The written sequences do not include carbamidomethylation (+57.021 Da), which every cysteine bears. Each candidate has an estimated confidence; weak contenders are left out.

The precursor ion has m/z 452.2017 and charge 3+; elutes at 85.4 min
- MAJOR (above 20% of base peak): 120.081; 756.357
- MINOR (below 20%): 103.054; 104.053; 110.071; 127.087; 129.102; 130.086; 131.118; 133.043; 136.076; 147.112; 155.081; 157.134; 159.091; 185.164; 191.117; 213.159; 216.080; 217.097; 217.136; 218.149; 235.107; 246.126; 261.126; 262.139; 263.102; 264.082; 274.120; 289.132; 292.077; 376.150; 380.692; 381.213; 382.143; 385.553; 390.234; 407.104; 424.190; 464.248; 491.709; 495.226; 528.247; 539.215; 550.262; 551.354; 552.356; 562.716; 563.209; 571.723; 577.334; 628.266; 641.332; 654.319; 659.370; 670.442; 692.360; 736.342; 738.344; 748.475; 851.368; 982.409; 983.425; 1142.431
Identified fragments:
147.112: y1+
262.139: y2+
390.234: y3+
550.262: y4+
736.342: y5+
851.368: y6+
982.409: y7+
491.709: y7++
1142.431: y8+
571.723: y8++
628.266: y9++
213.159: b2+
129.102: y1-H2O+
130.086: y1-NH3+
562.716: y8-H2O++
563.209: y8-NH3++
185.164: a2+
407.104: internal CMD
104.053: M immonium
133.043: C(cam) immonium
159.091: W immonium
Proposed sequence: VLCMDWCKDK, very high
Formula: C57H91N15O17S3; Matched intensity: 29%; Bonds covered: 9 of 9; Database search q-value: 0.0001; Source protein: Guanine nucleotide-binding protein subunit beta-5 (GNB5, O14775); Species: Homo sapiens; Neutral mass: 1353.583 Da; Residues the ladder does not order: none

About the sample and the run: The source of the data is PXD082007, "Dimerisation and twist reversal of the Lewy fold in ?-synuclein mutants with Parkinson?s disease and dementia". The sample was prepared from Homo sapiens. The sample: material: brain; extract: sarkosyl-insoluble fraction; method: label-free LC-MS/MS, Q Exactive Plus. Digestion enzyme: trypsin. Precursors were fragmented using HCD.